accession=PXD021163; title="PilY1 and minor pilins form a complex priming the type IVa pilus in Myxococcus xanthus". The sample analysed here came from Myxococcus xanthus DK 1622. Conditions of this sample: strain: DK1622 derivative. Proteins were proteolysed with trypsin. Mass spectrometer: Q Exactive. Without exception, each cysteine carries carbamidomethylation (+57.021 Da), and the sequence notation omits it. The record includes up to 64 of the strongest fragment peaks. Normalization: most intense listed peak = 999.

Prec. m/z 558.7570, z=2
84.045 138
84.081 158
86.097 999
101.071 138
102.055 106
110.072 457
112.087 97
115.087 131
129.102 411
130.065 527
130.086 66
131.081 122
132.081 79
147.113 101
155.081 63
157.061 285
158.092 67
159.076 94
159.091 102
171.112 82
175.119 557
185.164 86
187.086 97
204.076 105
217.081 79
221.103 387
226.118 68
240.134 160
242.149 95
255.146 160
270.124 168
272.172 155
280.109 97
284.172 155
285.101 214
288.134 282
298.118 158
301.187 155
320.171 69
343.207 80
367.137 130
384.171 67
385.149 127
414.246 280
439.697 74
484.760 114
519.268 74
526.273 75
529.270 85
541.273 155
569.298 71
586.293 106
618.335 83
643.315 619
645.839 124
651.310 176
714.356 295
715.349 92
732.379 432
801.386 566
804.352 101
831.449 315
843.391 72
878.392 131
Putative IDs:
- EWSAGGDAAPR, probability 99%
PTMs: none | Precursor error: -0.1 ppm | Share of listed intensity explained: 35% | Backbone bonds with an ion: 9 of 10 | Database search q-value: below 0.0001 | Protein match: Pseudouridine synthase (rluB, Q1D5Q2) | Species: Myxococcus xanthus | Observed mass: 1115.499 Da | Order not shown by the fragments: E1-W2
Peak assignments: 643.315 = y7 | 801.386 = y9 | 175.119 = y1 | 714.356 = y8 | 288.134 = a2 | 414.246 = y4 | 255.146 = y2-NH3 | 240.134 = internal AAP | 298.118 = b2-H2O | 272.172 = y2 | 84.045 = immonium E-H2O | 385.149 = b3-H2O | 586.293 = y6 | 102.055 = a1 | 159.091 = immonium W | 112.087 = immonium R-NH3 | 529.270 = y5 | 343.207 = y3 | 158.092 = y1-NH3